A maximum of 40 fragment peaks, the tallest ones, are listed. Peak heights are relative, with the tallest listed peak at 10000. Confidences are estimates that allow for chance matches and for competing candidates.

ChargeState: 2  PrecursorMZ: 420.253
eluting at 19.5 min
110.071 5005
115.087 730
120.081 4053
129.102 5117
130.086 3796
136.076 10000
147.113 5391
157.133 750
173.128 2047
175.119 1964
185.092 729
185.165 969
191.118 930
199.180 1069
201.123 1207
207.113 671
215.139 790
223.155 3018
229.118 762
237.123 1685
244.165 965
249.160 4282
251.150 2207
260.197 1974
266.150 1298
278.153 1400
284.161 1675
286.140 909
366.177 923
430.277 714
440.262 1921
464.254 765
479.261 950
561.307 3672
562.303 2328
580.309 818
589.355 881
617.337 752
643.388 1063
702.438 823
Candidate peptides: {"HIDLTLK": "99%"}
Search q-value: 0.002
Precursor neutral mass: 838.491 Da
Residues whose order the peaks leave open: none
Peaks accounted for:
110.071 5005 (immonium H)
115.087 730 (n/a)
120.081 4053 (n/a)
129.102 5117 (y1-H2O)
130.086 3796 (y1-NH3)
136.076 10000 (n/a)
147.113 5391 (y1)
157.133 750 (n/a)
173.128 2047 (n/a)
175.119 1964 (n/a)
185.092 729 (n/a)
185.165 969 (n/a)
191.118 930 (n/a)
199.180 1069 (n/a)
201.123 1207 (n/a)
207.113 671 (n/a)
215.139 790 (n/a)
223.155 3018 (a2)
229.118 762 (n/a)
237.123 1685 (n/a)
244.165 965 (n/a)
249.160 4282 (n/a)
251.150 2207 (b2)
260.197 1974 (y2)
266.150 1298 (n/a)
278.153 1400 (n/a)
284.161 1675 (n/a)
286.140 909 (n/a)
366.177 923 (b3)
430.277 714 (n/a)
440.262 1921 (n/a)
464.254 765 (n/a)
479.261 950 (b4)
561.307 3672 (n/a)
562.303 2328 (b5-H2O)
580.309 818 (b5)
589.355 881 (y5)
617.337 752 (n/a)
643.388 1063 (n/a)
702.438 823 (y6)

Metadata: Cecal microbial cells incubated anaerobically at 37 °C in 10-fold diluted Gifu medium with 4 g/l inulin or U-13C-inulin; proteins trypsin-digested; label-free DDA LC-MS/MS on Orbitrap Fusion. Protein cleavage by trypsin. Instrument = Orbitrap Fusion; fragmentation = HCD.